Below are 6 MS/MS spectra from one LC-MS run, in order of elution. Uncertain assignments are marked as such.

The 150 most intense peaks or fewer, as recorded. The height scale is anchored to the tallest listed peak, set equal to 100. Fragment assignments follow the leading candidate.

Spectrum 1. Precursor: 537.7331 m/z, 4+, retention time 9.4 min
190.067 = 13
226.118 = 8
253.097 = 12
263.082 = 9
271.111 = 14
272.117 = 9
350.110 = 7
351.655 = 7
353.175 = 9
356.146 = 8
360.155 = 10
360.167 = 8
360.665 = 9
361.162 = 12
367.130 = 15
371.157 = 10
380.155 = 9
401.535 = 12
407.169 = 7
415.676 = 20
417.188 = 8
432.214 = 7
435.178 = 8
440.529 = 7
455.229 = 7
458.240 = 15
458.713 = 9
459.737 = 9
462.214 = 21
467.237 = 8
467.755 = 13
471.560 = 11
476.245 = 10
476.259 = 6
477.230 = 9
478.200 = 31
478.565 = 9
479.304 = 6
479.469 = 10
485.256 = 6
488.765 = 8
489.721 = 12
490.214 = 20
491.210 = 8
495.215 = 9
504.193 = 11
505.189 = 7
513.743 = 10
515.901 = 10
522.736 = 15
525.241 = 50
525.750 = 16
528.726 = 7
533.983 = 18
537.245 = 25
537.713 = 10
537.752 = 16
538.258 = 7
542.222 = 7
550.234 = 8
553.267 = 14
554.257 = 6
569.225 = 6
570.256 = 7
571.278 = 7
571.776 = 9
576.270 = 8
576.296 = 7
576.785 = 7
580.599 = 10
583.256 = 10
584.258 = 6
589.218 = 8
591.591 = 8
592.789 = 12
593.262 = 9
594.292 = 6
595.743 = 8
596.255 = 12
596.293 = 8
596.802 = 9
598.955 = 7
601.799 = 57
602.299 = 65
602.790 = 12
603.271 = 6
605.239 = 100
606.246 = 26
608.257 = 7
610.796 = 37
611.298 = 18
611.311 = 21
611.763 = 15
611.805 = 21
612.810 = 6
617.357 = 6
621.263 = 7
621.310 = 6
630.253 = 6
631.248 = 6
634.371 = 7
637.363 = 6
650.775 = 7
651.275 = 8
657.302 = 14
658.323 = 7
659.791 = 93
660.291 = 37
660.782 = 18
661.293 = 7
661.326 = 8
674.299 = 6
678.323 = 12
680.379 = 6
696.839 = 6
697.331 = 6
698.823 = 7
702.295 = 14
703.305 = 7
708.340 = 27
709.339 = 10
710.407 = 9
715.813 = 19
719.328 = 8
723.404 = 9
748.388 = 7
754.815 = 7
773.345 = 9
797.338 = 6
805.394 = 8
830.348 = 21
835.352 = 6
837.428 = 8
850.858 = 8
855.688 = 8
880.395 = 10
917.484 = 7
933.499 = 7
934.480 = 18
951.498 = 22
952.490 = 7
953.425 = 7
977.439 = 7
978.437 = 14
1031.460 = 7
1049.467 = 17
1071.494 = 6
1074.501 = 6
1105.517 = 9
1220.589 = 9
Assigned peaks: 1049.467 y(9), 525.241 y(9)++, 659.791 y(12)++, 490.214 b(4), 605.239 b(5), 702.295 b(6), 351.655 b(6)++, 830.348 b(7), 415.676 b(7)++, 550.234 b(10)++, 951.498 y(9)-H3PO4, 1031.460 y(9)-H2O, 476.245 y(9)-H3PO4++, 1220.589 y(12)-H3PO4, 610.796 y(12)-H3PO4++, 650.775 y(12)-H2O++, 651.275 y(12)-NH3++, 407.169 b(7)-NH3++, 674.299 a(6), 478.200 internal-HDPQ, 495.215 internal-PQPGD, 504.193 internal-HNHD, 606.246 b(5) 13C, 611.298 y(12)-H3PO4++ 13C, 611.805 y(12)-H3PO4++ 13C2, 660.291 y(12)++ 13C
Plausible peptides:
1) THNHDPQPGDPNSRPSS(+79.97)PK - uncertain, 55%
2) THNHDPQPGDPNSRPS(+79.97)SPK - outside chance, 10%
3) THNHDPQPGDPNS(+79.97)RPSSPK - outside chance, 10%
The site of the modification is ambiguous.

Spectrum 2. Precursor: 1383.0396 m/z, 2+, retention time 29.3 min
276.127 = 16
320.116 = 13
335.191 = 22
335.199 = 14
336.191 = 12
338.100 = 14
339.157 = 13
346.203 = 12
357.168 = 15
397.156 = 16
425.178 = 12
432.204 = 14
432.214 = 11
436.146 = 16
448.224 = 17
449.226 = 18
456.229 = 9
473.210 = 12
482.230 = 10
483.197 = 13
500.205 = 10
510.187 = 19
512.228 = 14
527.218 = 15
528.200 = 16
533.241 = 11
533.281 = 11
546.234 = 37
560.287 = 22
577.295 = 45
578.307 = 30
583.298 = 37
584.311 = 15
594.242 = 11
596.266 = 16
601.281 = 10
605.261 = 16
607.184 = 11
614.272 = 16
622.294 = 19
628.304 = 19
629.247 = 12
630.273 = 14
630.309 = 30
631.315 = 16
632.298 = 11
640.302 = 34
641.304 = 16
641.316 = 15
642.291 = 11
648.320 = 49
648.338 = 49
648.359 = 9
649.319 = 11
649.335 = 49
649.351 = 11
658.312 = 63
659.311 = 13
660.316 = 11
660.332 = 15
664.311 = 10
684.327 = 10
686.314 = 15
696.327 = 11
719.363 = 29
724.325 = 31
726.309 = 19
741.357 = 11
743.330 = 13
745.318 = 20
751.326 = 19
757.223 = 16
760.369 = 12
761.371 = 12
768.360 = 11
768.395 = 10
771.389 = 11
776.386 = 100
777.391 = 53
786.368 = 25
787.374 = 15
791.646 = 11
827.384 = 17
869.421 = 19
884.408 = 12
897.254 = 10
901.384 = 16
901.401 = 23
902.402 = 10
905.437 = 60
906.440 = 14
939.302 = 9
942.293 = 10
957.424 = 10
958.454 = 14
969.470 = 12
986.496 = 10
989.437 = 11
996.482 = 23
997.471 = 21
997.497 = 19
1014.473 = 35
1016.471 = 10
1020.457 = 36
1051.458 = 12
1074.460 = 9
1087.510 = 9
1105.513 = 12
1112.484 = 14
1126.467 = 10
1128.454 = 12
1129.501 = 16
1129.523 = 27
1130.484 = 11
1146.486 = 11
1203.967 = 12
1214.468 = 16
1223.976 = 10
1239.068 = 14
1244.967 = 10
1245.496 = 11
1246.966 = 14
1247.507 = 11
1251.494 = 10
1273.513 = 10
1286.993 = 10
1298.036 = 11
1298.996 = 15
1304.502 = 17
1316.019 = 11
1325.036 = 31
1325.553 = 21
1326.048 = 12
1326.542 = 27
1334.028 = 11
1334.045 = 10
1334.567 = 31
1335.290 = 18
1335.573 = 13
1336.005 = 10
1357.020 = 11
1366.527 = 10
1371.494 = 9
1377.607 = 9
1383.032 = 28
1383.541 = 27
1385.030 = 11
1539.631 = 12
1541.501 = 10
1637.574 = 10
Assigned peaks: 335.191 y(3), 449.226 y(4), 577.295 y(5), 648.338 y(6), 719.363 y(7), 776.386 y(8), 905.437 y(9), 1020.457 y(10), 658.312 b(8), 786.368 b(9), 901.401 b(10), 1014.473 b(11), 1129.501 b(12), 432.204 y(4)-NH3, 630.309 y(6)-H2O, 1371.494 y(13)-H2O, 527.218 b(7)-H2O, 528.200 b(7)-NH3, 640.302 b(8)-H2O, 768.360 b(9)-H2O, 996.482 b(11)-H2O, 997.471 b(11)-NH3, 1112.484 b(12)-NH3, 1334.045 p-H3PO4++, 1383.032 p++, 631.315 y(6)-H2O 13C, 641.304 b(8)-H2O 13C, 659.311 b(8) 13C, 660.316 b(8) 13C2, 777.391 y(8) 13C, 787.374 b(9) 13C, 902.402 b(10) 13C, 906.440 y(9) 13C, 1383.541 p++ 13C
Plausible peptides:
1) GTGSGGQLQDLDC(+57.02)SS(+79.97)SDDEGAAQNSTK - uncertain, 45%
2) GTGSGGQLQDLDC(+57.02)SSS(+79.97)DDEGAAQNSTK - outside chance, 25%
3) GTGSGGQLQDLDC(+57.02)S(+79.97)SSDDEGAAQNSTK - outside chance, 20%
The site of the modification is ambiguous.

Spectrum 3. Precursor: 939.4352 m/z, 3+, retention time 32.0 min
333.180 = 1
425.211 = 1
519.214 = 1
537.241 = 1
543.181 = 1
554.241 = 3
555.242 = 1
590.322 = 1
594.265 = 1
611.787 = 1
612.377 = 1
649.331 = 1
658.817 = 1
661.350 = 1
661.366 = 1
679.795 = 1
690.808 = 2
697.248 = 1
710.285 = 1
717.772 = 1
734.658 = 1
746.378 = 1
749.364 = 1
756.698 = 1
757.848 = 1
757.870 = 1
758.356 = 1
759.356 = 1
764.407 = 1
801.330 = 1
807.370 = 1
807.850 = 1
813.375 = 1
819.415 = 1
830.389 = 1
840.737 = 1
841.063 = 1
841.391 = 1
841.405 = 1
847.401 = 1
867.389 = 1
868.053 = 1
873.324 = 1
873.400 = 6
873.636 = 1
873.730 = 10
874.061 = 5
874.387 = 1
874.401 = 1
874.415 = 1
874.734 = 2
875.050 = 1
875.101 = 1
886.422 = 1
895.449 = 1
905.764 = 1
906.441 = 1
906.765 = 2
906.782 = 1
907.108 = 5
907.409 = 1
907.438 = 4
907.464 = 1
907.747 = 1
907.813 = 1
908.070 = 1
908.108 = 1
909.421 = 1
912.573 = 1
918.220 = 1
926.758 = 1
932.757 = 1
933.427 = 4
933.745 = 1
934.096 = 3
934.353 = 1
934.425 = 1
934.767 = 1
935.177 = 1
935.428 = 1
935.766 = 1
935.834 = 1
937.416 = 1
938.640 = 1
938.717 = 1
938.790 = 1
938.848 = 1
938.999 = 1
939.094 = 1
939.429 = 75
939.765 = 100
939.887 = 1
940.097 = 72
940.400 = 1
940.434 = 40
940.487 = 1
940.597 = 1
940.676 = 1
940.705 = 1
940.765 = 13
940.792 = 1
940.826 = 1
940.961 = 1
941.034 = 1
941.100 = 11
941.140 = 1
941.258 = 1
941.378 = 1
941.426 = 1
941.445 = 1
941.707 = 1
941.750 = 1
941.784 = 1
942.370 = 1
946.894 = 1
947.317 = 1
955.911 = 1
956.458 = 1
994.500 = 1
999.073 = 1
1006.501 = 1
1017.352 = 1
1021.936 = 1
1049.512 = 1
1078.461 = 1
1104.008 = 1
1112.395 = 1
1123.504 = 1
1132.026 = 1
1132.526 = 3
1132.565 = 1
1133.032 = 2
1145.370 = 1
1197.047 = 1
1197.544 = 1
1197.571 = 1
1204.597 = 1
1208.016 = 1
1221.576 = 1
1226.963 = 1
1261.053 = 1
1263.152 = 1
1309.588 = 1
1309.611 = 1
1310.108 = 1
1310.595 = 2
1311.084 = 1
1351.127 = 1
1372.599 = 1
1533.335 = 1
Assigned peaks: 333.180 y(3), 590.322 y(6), 661.366 y(7), 819.415 y(9), 906.441 y(10), 1204.597 y(13), 1132.026 y(22)++, 1261.053 y(24)++, 1309.588 y(25)++, 873.400 y(25)+++, 425.211 b(4), 554.241 b(5), 955.911 b(17)++, 1078.461 b(20)++, 1123.504 y(22)-NH3++, 1351.127 y(26)-H2O++, 757.870 b(14)-H3PO4++, 946.894 b(17)-H2O++, 906.765 p-H3PO4+++, 933.427 p-H2O+++, 933.745 p-NH3+++, 939.429 p+++, 555.242 b(5) 13C, 873.730 y(25)+++ 13C, 874.061 y(25)+++ 13C2, 874.401 y(25)+++ 13C3, 939.765 p+++ 13C, 940.097 p+++ 13C2, 940.434 p+++ 13C3, 1132.526 y(22)++ 13C, 1133.032 y(22)++ 13C2
Plausible peptides:
1) PTPEEGPPELNRQS(+79.97)PNSSSAAASVASR - uncertain, 55%

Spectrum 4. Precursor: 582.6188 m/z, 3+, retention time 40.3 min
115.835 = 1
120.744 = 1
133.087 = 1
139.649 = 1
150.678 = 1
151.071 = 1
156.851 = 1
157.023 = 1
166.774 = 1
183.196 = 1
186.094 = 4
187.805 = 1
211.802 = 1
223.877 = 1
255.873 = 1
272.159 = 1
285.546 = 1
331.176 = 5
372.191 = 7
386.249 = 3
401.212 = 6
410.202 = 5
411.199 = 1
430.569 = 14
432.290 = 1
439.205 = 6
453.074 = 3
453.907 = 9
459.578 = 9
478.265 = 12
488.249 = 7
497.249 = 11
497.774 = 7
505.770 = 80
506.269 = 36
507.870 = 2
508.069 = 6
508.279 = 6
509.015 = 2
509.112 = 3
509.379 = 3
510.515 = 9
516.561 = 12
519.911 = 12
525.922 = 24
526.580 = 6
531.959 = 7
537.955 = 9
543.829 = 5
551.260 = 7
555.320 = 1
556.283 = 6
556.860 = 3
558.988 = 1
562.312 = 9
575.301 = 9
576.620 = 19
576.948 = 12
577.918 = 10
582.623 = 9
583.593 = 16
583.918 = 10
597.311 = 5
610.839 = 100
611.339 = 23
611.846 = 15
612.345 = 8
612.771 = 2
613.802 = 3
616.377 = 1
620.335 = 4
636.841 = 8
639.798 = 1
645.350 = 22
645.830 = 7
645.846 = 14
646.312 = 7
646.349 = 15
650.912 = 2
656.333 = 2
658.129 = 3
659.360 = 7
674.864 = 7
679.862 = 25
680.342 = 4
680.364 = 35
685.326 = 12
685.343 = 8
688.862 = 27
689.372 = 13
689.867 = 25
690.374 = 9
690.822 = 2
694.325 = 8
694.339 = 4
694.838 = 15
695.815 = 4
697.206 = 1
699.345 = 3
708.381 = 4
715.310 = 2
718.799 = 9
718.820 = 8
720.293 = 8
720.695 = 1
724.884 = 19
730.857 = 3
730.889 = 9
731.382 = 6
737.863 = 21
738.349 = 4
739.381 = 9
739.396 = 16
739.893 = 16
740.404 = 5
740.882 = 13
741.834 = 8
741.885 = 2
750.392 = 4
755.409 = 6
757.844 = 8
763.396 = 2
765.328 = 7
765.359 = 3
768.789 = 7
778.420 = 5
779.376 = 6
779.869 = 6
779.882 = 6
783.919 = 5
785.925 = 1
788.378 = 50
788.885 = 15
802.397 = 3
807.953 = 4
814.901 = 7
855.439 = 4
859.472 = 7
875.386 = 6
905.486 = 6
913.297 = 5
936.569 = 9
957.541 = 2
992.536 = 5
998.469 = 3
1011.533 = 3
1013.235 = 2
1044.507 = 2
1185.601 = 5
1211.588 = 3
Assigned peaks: 401.212 y(3), 372.191 y(6)++, 505.770 y(9)++, 562.312 y(10)++, 610.839 y(11)++, 694.339 y(12)++, 788.378 y(14)++, 525.922 y(14)+++, 272.159 b(3), 597.311 y(5)-NH3, 645.350 y(12)-H3PO4++, 685.326 y(12)-H2O++, 688.862 y(13)-H3PO4++, 739.396 y(14)-H3PO4++, 779.376 y(14)-H2O++, 576.620 p-H2O+++, 582.623 p+++, 506.269 y(9)++ 13C, 611.339 y(11)++ 13C, 611.846 y(11)++ 13C2, 612.345 y(11)++ 13C3, 645.846 y(12)-H3PO4++ 13C, 646.349 y(12)-H3PO4++ 13C2, 739.893 y(14)-H3PO4++ 13C, 779.882 y(14)-H2O++ 13C, 788.885 y(14)++ 13C
Plausible peptides:
1) GLTSS(+79.97)PIPGLEGRPER - secure, 99%

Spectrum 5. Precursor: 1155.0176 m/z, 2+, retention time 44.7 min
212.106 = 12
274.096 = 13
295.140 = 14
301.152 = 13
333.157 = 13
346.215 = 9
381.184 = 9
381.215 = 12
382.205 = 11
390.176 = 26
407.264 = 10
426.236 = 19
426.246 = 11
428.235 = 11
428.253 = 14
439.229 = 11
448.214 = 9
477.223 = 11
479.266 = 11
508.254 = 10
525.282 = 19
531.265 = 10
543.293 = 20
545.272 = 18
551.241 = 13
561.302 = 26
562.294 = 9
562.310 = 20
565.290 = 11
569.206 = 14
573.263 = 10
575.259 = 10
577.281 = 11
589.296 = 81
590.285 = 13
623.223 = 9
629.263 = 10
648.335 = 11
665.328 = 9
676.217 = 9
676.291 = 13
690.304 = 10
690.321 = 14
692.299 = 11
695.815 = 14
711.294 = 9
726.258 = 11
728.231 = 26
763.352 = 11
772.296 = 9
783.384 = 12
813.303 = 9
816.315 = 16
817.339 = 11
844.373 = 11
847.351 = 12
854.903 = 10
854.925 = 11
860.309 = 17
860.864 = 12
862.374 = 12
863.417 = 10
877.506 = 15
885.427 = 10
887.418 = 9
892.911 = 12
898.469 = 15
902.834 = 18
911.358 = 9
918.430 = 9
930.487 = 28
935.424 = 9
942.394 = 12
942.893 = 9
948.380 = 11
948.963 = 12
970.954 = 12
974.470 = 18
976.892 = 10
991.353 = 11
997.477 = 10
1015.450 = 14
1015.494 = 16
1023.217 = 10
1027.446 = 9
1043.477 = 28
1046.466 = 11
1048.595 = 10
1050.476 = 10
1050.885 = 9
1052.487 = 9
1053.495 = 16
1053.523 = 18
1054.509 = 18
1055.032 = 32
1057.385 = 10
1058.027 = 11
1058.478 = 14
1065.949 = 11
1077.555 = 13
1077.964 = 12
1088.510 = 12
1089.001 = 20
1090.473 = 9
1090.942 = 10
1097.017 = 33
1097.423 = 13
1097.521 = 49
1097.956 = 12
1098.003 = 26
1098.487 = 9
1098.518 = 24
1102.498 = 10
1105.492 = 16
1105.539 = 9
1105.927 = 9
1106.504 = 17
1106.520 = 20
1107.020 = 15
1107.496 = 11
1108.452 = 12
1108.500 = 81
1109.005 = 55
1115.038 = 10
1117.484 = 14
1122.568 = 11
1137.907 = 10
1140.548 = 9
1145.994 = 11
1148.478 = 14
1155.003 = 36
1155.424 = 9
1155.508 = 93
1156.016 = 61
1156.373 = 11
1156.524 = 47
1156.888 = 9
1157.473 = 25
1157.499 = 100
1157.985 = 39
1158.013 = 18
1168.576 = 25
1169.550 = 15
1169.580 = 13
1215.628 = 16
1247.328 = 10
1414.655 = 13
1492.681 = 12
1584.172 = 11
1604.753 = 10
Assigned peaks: 390.176 y(3), 690.321 y(7), 1168.576 y(13), 860.864 y(18)++, 942.394 y(19)++, 1098.487 y(22)++, 426.236 b(4), 589.296 b(5), 887.418 b(8), 974.470 b(9), 1053.523 y(12)-H2O, 763.352 y(17)-H3PO4++, 1043.477 b(10)-H3PO4, 1140.548 b(11)-H3PO4, 561.302 a(5), 1145.994 p-H2O++, 562.310 a(5) 13C, 942.893 y(19)++ 13C, 1169.580 y(13) 13C
Plausible peptides:
1) LPNTYPNSSS(+79.97)PGPGGLGGSVHYA - uncertain, 55%
2) LPNTYPNSS(+79.97)SPGPGGLGGSVHYA - outside chance, 10%
3) LPNTYPNS(+79.97)SSPGPGGLGGSVHYA - outside chance, 10%
The site of the modification is ambiguous.

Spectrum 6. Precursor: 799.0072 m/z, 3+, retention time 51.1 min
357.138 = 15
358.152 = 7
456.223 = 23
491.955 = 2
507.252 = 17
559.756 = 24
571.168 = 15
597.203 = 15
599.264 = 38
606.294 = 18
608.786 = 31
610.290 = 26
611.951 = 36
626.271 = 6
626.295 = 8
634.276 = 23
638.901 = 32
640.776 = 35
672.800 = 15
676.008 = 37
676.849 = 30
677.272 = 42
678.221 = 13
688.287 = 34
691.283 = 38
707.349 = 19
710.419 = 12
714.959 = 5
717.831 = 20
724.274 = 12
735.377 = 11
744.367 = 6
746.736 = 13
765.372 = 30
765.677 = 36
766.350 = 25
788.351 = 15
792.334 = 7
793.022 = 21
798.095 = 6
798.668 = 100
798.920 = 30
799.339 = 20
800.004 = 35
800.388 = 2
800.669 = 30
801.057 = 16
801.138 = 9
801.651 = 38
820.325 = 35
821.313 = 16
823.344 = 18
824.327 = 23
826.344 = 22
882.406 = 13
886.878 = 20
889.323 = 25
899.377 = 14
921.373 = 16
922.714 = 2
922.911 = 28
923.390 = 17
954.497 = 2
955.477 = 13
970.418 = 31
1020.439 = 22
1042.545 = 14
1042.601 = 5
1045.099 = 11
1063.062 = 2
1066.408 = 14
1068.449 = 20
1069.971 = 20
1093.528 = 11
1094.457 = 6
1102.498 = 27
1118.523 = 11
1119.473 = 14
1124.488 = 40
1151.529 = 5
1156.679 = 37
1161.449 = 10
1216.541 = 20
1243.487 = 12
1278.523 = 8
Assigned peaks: 691.283 y(6), 820.325 y(7), 921.373 y(8), 1020.439 y(9), 608.786 y(11)++, 970.418 y(17)++, 357.138 b(4), 1278.523 b(12), 456.223 y(4)-H2O, 1161.449 b(11)-H2O, 766.350 p-H3PO4+++, 793.022 p-H2O+++
Plausible peptides:
1) DGSPVPSS(+79.97)PFQVPVTEGC(+57.02)DPSR - favoured, 70%
2) DGSPVPS(+79.97)SPFQVPVTEGC(+57.02)DPSR - outside chance, 15%
The site of the modification is ambiguous.

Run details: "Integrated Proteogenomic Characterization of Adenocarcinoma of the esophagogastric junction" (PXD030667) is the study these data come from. Species of origin: Homo sapiens. The proteins had been digested by trypsin. The mass spectrometer was autoflex.